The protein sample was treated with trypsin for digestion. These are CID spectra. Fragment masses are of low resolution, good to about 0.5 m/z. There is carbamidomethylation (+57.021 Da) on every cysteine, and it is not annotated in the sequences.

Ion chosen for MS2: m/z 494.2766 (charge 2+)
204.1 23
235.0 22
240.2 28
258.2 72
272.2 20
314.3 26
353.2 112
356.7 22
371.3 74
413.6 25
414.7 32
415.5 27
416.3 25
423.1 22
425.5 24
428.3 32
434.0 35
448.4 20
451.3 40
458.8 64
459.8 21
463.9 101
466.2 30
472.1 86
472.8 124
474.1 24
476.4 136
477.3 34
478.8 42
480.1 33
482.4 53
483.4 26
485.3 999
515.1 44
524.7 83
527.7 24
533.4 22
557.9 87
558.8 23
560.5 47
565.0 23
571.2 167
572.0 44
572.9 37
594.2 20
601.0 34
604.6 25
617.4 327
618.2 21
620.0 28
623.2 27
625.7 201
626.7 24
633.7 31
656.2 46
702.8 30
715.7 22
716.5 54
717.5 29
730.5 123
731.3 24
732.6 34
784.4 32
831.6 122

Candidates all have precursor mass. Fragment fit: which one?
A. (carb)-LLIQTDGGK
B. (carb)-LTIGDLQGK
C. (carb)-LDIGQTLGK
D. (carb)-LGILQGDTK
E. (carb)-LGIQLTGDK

Option B, (carb)-LTIGDLQGK. Matched b and y ions per candidate: 5 for A, 11 for B, 6 for C, 3 for D and 3 for E.

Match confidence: 0.85
Fragment assignments:
* 204.1 = y2
* 240.2 = b2-H2O
* 258.2 = b2
* 353.2 = b3-H2O
* 371.3 = b3
* 485.3 = precursor-H2O(2+)
* 617.4 = y6
* 618.2 = y6 iso1
* 730.5 = y7
* 731.3 = y7 iso1
* 784.4 = b7
* 831.6 = y8